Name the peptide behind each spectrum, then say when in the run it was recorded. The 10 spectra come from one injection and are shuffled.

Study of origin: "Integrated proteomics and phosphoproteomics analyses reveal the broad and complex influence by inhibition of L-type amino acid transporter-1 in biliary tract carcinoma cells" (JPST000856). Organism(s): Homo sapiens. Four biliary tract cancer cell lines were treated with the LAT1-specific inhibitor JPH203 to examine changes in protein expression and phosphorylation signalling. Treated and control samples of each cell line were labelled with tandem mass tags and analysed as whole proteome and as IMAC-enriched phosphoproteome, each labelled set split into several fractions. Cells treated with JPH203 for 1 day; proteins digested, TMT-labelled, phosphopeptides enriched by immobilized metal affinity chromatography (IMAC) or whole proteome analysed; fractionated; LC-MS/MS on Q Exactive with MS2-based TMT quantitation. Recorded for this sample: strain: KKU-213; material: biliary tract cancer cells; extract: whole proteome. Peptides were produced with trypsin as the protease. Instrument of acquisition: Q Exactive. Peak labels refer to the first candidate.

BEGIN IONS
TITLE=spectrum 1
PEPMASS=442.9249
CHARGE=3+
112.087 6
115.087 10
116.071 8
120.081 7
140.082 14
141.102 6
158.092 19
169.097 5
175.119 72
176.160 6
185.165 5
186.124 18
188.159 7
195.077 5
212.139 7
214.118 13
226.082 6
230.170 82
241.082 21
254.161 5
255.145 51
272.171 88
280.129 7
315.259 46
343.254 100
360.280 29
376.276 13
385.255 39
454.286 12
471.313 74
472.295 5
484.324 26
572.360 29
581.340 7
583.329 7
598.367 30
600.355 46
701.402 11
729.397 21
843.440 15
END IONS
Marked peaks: 112.087 is immonium R-NH3; 158.092 is y1-NH3; 175.119 is y1; 186.124 is internal-NV-CO; 214.118 is internal-NV; 230.170 is cleaved tag; 254.161 is y2-H2O; 255.145 is y2-NH3; 272.171 is y2; 315.259 is a1; 343.254 is b1; 385.255 is y3; 454.286 is b2-NH3; 471.313 is b2; 484.324 is y4; 572.360 is a3; 581.340 is y5-NH3; 583.329 is b3-NH3; 598.367 is y5; 600.355 is b3; 701.402 is a4; 729.397 is b4; 843.440 is b5
Proposed sequence: (tmt)-IQEENVIPR
Probability: 0.99
Retention time: 76.8 min

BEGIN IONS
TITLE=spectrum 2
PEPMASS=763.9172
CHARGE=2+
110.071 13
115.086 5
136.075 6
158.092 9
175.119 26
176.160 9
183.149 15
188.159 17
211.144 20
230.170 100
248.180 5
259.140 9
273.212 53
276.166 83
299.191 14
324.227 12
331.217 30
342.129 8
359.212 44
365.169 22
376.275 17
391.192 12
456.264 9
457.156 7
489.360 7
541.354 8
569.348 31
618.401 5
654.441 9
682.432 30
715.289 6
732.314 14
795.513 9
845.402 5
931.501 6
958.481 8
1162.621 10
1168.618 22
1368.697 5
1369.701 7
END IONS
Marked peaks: 158.092 is y1-NH3; 175.119 is y1; 183.149 is internal-PL-CO; 211.144 is internal-PL; 230.170 is cleaved tag; 259.140 is y2-NH3; 276.166 is y2; 324.227 is internal-PLL; 331.217 is a1; 342.129 is internal-PED; 359.212 is b1; 391.192 is y3; 456.264 is b2; 457.156 is internal-PEDD; 541.354 is a3; 569.348 is b3; 654.441 is a4; 682.432 is b4; 715.289 is y6-NH3; 732.314 is y6; 795.513 is b5; 845.402 is y7; 958.481 is y8; 1168.618 is y10
Proposed sequence: (tmt)-EPLLLPEDDTR
Probability: 0.99
Retention time: 91.3 min

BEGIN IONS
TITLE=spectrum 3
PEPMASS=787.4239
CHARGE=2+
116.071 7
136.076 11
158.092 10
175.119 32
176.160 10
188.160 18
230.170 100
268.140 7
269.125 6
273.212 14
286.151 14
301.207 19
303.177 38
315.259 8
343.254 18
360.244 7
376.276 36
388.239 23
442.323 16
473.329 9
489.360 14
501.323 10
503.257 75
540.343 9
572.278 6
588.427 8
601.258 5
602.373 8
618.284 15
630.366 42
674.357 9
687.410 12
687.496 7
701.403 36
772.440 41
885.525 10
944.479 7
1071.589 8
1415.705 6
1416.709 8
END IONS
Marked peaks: 158.092 is y1-NH3; 175.119 is y1; 230.170 is cleaved tag; 273.212 is a1; 286.151 is y2-NH3; 301.207 is b1; 303.177 is y2; 360.244 is a2; 388.239 is b2; 473.329 is a3; 501.323 is b3; 503.257 is y4; 601.258 is y5-NH3; 602.373 is a4; 618.284 is y5; 630.366 is b4; 701.403 is b5; 772.440 is b6; 885.525 is b7; 944.479 is y9; 1071.589 is b9
Proposed sequence: (tmt)-ASLEAAIADAEQR
Probability: 0.99
Retention time: 81.8 min

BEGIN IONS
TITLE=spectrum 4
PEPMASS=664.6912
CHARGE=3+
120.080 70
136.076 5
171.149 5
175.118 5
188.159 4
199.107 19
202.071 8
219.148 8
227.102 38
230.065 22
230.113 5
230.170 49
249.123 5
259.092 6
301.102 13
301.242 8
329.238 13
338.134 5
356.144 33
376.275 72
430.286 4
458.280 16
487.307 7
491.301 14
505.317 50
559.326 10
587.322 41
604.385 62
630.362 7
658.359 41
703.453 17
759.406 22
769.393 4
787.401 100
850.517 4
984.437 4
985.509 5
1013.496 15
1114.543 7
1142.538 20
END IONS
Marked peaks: 120.080 is immonium F; 199.107 is internal-EP-CO; 227.102 is internal-EP; 230.170 is cleaved tag; 259.092 is internal-EE; 301.242 is a1; 329.238 is b1; 338.134 is internal-EPE-H2O; 356.144 is internal-EPE; 376.275 is y1; 430.286 is a2; 458.280 is b2; 487.307 is y2-H2O; 505.317 is y2; 559.326 is a3; 587.322 is b3; 604.385 is y3; 630.362 is a4; 658.359 is b4; 703.453 is y4; 759.406 is a5; 769.393 is b5-H2O; 787.401 is b5; 850.517 is y5; 1013.496 is b7; 1114.543 is a8; 1142.538 is b8
Proposed sequence: (tmt)-VEEAEPEEFVVEK(tmt)
Probability: 0.99
Retention time: 101.1 min

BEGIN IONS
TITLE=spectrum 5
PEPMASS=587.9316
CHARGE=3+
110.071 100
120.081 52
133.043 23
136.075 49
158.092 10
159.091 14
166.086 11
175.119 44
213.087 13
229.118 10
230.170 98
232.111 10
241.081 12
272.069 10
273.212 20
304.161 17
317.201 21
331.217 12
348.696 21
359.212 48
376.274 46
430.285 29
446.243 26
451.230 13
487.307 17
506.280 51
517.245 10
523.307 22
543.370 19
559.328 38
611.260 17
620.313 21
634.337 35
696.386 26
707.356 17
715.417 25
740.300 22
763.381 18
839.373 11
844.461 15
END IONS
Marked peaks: 120.081 is immonium F; 133.043 is immonium C(cam); 158.092 is y1-NH3; 175.119 is y1; 230.170 is cleaved tag; 304.161 is y2; 331.217 is a1; 359.212 is b1; 451.230 is y3; 506.280 is b2; 611.260 is y4; 634.337 is b3; 740.300 is y5; 763.381 is b4; 839.373 is y6
Proposed sequence: (tmt)-EFQEC(cam)VEC(cam)FER
Probability: 0.99
Retention time: 95.3 min

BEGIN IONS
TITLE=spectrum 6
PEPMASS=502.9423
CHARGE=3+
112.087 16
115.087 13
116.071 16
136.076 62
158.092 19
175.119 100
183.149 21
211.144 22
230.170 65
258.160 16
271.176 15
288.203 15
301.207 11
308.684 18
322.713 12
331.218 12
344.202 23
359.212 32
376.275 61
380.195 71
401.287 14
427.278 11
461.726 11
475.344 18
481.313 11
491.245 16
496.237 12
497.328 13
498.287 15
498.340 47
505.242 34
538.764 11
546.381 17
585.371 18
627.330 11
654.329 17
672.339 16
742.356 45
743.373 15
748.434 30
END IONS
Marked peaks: 112.087 is immonium R-NH3; 136.076 is immonium Y; 158.092 is y1-NH3; 175.119 is y1; 183.149 is internal-PL-CO; 211.144 is internal-PL; 230.170 is cleaved tag; 258.160 is b2++; 271.176 is y2-NH3; 288.203 is y2; 331.218 is a1; 359.212 is b1; 380.195 is b4++; 401.287 is y3; 461.726 is b5++; 481.313 is y4-NH3; 496.237 is b6-H2O++; 498.287 is b2-NH3; 498.340 is y4; 505.242 is b6++; 585.371 is y5; 627.330 is b3-NH3; 742.356 is b4-NH3; 748.434 is y6
Proposed sequence: (tmt)-EREDYSPLIR
Probability: 0.99
Retention time: 65.4 min

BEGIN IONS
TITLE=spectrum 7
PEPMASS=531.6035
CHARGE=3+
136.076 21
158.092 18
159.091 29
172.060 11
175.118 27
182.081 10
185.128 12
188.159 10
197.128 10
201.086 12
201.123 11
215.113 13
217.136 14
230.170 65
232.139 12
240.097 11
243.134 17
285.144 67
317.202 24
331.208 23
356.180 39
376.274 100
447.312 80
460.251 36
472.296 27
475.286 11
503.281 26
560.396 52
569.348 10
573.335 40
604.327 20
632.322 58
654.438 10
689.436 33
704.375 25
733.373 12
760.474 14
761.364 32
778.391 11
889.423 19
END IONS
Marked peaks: 158.092 is y1-NH3; 159.091 is immonium W; 175.118 is y1; 215.113 is y2-NH3; 230.170 is cleaved tag; 232.139 is y2; 317.202 is b1; 331.208 is y3; 460.251 is y4; 475.286 is a2; 503.281 is b2; 573.335 is y5; 604.327 is a3; 632.322 is b3; 704.375 is y6; 733.373 is a4; 761.364 is b4; 889.423 is b5
Proposed sequence: (tmt)-SWEEQMIEVGR
Probability: 0.99
Retention time: 102.0 min

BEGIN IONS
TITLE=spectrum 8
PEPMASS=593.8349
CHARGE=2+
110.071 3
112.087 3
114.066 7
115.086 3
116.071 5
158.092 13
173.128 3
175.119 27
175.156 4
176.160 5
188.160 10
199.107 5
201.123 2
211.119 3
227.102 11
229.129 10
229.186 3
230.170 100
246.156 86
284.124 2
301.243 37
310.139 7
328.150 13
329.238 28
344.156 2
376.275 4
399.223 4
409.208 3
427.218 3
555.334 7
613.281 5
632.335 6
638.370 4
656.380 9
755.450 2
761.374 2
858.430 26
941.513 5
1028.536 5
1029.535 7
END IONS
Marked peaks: 112.087 is immonium R-NH3; 158.092 is y1-NH3; 173.128 is internal-TV-CO; 175.119 is y1; 199.107 is internal-PE-CO; 201.123 is internal-TV; 227.102 is internal-PE; 229.129 is y2-NH3; 230.170 is cleaved tag; 246.156 is y2; 301.243 is a1; 310.139 is internal-PET-H2O; 328.150 is internal-PET; 329.238 is b1; 344.156 is y3-NH3; 427.218 is internal-PETV; 555.334 is b3; 613.281 is internal-PETVAD; 632.335 is y6; 638.370 is b4-H2O; 656.380 is b4; 755.450 is b5; 761.374 is y7; 858.430 is y8; 941.513 is b7
Proposed sequence: (tmt)-VPETVADAR
Probability: 0.99
Retention time: 61.2 min

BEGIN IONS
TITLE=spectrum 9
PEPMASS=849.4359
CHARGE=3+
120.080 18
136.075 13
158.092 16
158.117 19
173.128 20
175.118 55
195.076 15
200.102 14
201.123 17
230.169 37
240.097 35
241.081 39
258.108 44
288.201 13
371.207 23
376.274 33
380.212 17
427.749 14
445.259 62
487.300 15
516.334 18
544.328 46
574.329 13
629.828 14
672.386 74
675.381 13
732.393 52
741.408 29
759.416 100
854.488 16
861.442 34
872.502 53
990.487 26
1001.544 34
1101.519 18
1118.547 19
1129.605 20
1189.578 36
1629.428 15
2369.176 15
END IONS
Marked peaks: 158.092 is y1-NH3; 173.128 is internal-SL-CO; 175.118 is y1; 200.102 is internal-AQ; 201.123 is internal-SL; 230.169 is cleaved tag; 240.097 is internal-EQ-H2O; 258.108 is internal-EQ; 288.201 is y2; 445.259 is b2; 487.300 is y4; 516.334 is a3; 544.328 is b3; 574.329 is y5; 672.386 is b4; 675.381 is y6; 732.393 is y7; 741.408 is b5-H2O; 759.416 is b5; 854.488 is b6-H2O; 861.442 is y8; 872.502 is b6; 990.487 is y9; 1001.544 is b7; 1101.519 is y10-NH3; 1118.547 is y10; 1129.605 is b8; 1189.578 is y11
Proposed sequence: (tmt)-SQVQSLEQEVAQEEGTSQALR
Probability: 0.99
Retention time: 109.2 min

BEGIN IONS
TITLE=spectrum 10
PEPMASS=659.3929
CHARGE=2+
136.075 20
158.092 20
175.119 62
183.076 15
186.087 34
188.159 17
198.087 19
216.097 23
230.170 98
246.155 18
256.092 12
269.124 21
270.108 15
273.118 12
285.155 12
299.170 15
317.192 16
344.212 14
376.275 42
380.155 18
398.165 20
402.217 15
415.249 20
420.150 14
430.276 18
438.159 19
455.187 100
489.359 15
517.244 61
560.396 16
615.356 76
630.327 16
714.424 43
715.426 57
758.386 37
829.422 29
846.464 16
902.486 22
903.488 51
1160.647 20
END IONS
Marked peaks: 230.170 is cleaved tag; 376.275 is y1; 402.217 is b2; 489.359 is y2; 517.244 is b3; 560.396 is y3; 630.327 is b4; 758.386 is b5; 829.422 is b6
Proposed sequence: (tmt)-GDDLQAIK(tmt)
Probability: 0.99
Retention time: 76.0 min